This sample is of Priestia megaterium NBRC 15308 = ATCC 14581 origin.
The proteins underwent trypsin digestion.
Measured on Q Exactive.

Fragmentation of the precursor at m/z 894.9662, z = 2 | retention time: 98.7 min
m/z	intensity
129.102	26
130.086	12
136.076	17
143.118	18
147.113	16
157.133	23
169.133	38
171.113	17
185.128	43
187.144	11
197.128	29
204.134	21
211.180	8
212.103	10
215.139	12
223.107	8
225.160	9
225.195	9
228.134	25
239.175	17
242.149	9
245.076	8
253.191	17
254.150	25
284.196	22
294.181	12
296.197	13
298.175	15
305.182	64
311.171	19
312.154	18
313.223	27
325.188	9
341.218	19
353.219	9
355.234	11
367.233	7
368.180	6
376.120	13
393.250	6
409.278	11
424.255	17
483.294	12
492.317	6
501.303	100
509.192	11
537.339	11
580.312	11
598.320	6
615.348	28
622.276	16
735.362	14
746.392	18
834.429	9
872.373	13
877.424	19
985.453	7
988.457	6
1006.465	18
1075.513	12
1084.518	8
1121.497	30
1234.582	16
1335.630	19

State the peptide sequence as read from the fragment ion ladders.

The 2+ precursor at m/z 894.9662 corresponds to a neutral mass of 1787.918 Da.

Reading the y ions from the C-terminus, with water plus a proton (19.018) as the start:
y1 147.113: +128.095 = K
y2 204.134: +57.021 = G
y3 305.182: +101.048 = T
y5 501.303: +196.121 = possibly P + V (order not shown)
y6 615.348: +114.045 = N
y7 746.392: +131.044 = M
y8 877.424: +131.032 = M
y9 1006.465: +129.041 = E
y10 1121.497: +115.032 = D
y11 1234.582: +113.085 = L/I
y12 1335.630: +101.048 = T
Spacing between the final y ion and MH+: 453.30 = an unassigned stretch

The b series is read from the N-terminus and starts from a proton (1.007):
b2 185.128: +184.121 = possibly A + L/I (order not shown)
b3 284.196: +99.068 = V
b4 341.218: +57.022 = G

Given the precursor mass, the b ion at 341.218 and the y ion at 1335.630 break bonds that are 113.08 apart: L/I

What the steps support is [184.121]VGLTLDEMMN[196.121]TGK; they leave the rest open. Read L as L or I.

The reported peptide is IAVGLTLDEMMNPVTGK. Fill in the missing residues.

184.121 = IA (calculated 184.121)
196.121 = PV (calculated 196.121)
Whole peptide: calculated 1787.916 Da, measured 1787.918.

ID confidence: near certain, 99%
Peak labels: y(1)-H2O = 129.102, y(1)-NH3 = 130.086, int. AV-CO = 143.118, y(1) = 147.113, a(2) = 157.133, int. PV-CO = 169.133, int. AV = 171.113, b(2) = 185.128, int. LT-CO = 187.144, int. PV = 197.128, y(2) = 204.134, int. NP = 212.103, int. LT = 215.139, int. AVG = 228.134, int. DE = 245.076, b(3) = 284.196, int. PVT = 298.175, y(3) = 305.182, int. NPV = 311.171, a(4) = 313.223, b(4) = 341.218, int. DEM = 376.120, y(5)-H2O = 483.294, y(5) = 501.303, b(6)-H2O = 537.339, y(6)-NH3 = 598.320, y(6) = 615.348, y(7) = 746.392, y(8) = 877.424, y(9)-H2O = 988.457, y(9) = 1006.465, y(10) = 1121.497, y(11) = 1234.582, y(12) = 1335.630